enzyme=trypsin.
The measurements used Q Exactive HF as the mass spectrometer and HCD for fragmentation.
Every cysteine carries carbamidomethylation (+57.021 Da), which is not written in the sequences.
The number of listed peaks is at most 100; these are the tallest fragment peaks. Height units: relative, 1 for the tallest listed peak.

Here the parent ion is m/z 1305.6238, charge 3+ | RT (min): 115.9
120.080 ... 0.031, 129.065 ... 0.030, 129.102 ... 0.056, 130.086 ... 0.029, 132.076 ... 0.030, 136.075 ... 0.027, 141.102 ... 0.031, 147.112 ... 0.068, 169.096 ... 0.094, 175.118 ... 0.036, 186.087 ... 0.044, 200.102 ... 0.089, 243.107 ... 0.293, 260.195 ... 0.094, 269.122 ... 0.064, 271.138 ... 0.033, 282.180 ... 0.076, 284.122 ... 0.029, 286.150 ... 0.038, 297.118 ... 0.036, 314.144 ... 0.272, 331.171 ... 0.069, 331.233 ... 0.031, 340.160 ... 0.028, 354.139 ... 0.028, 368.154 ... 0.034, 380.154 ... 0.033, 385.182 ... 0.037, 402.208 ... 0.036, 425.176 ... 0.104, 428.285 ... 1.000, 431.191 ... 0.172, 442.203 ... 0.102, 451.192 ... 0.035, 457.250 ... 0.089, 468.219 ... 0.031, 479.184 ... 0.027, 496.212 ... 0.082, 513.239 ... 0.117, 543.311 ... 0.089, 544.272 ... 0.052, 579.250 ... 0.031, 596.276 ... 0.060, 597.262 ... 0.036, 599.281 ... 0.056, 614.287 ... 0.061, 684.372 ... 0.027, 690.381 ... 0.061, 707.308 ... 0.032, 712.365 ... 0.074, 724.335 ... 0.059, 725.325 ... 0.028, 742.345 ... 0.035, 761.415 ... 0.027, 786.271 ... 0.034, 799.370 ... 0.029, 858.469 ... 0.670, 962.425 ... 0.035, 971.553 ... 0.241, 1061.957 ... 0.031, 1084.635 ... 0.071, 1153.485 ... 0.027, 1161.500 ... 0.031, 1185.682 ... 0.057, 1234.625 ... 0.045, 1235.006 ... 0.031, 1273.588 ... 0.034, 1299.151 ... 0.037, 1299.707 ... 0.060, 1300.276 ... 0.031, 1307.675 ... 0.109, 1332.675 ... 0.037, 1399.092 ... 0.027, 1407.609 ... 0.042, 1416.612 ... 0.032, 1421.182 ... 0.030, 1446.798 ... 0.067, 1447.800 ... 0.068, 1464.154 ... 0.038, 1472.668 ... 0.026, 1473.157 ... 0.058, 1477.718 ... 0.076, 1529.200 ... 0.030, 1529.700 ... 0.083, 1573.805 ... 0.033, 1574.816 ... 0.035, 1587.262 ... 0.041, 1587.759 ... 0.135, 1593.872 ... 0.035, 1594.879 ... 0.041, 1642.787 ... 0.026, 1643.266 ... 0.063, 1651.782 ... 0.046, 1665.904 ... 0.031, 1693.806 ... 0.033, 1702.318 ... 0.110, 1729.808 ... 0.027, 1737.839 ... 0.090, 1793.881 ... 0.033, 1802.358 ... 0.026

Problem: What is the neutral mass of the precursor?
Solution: M = (m/z − 1.00728) × 3 = 3913.850 Da.

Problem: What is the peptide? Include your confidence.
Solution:
* GGQAQATQGYLEDEHAGAHAEEAFFNTILPAFDPALK	high

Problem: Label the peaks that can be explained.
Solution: 120.080 imm(F), 129.065 int AG, 129.102 y1-H2O, 130.086 y1-NH3, 136.075 imm(Y), 141.102 int PA-CO, 147.112 y1, 169.096 int PA, 186.087 int GQ, 200.102 int QA, 243.107 b3, 260.195 y2, 271.138 int AQA, 282.180 int LPA, 284.122 int DPA, 286.150 a4, 297.118 b4-NH3, 314.144 b4, 331.233 y3, 385.182 int GQAQ, 425.176 b5-NH3, 428.285 y4, 431.191 int PAFD, 442.203 b5, 496.212 b6-NH3, 513.239 b6, 543.311 y5, 596.276 b7-H2O, 597.262 b7-NH3, 599.281 int PAFDPA, 614.287 b7, 690.381 y6, 724.335 b8-H2O, 725.325 b8-NH3, 742.345 b8, 761.415 y7, 799.370 b9, 858.469 y8, 962.425 b10, 971.553 y9, 1084.635 y10, 1161.500 b23++, 1185.682 y11, 1407.609 b27-NH3++, 1446.798 y13, 1447.800 y13 M+1, 1464.154 b28-NH3++, 1529.200 b29++, 1529.700 b29++ M+1, 1587.262 y29++, 1587.759 y29++ M+1, 1593.872 y14, 1594.879 y14 M+1, 1642.787 y30-NH3++

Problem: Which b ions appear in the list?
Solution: b3, b4, b5, b6, b7, b8, b9, b10, b23 and b29.

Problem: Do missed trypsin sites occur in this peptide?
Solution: No, none.